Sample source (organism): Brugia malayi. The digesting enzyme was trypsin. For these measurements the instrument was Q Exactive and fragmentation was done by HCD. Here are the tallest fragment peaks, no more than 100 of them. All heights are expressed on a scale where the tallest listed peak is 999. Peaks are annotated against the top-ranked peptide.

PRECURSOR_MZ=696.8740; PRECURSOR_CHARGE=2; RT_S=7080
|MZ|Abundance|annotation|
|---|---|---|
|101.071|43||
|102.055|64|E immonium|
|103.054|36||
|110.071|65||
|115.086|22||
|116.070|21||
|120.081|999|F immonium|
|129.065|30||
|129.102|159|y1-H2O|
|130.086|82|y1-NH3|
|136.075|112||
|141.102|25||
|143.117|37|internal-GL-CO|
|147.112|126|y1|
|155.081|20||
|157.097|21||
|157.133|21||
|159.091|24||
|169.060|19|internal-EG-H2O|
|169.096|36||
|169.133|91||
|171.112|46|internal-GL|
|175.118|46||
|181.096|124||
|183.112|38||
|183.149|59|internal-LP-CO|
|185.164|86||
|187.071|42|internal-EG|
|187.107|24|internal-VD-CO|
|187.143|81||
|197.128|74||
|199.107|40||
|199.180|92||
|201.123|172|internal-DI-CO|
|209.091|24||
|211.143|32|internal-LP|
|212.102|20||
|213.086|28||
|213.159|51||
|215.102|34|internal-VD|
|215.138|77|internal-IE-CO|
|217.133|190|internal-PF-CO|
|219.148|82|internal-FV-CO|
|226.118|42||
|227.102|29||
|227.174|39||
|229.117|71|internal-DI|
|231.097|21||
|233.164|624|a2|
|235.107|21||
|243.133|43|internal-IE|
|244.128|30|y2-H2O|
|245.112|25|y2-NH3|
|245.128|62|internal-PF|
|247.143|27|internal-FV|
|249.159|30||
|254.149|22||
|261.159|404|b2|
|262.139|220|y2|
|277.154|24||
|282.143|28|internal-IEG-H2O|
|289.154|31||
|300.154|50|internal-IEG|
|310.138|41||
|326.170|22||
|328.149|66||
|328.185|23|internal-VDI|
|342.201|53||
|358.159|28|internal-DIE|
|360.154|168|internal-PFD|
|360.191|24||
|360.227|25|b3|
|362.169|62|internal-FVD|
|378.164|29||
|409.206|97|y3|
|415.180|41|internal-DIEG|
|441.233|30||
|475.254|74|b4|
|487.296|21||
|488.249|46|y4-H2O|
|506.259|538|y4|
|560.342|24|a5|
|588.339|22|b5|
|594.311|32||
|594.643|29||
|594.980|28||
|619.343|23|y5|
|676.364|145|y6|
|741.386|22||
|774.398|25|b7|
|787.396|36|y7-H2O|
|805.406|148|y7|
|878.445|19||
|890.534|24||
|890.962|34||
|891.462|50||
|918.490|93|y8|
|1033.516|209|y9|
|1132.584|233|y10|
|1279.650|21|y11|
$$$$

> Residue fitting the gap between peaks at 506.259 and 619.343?
That is a gap of 113.084, so it matches leucine or isoleucine (L/I) (residue mass 113.084).

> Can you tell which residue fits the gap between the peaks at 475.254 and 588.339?
The separation is 113.085, consistent with leucine or isoleucine (L/I) at residue mass 113.084.

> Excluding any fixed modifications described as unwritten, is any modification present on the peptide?
No, nothing to report.

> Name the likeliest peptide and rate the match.
LFVDIEGLPFDK (0.99)

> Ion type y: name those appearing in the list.
y1, y2, y3, y4, y5, y6, y7, y8, y9, y10 and y11.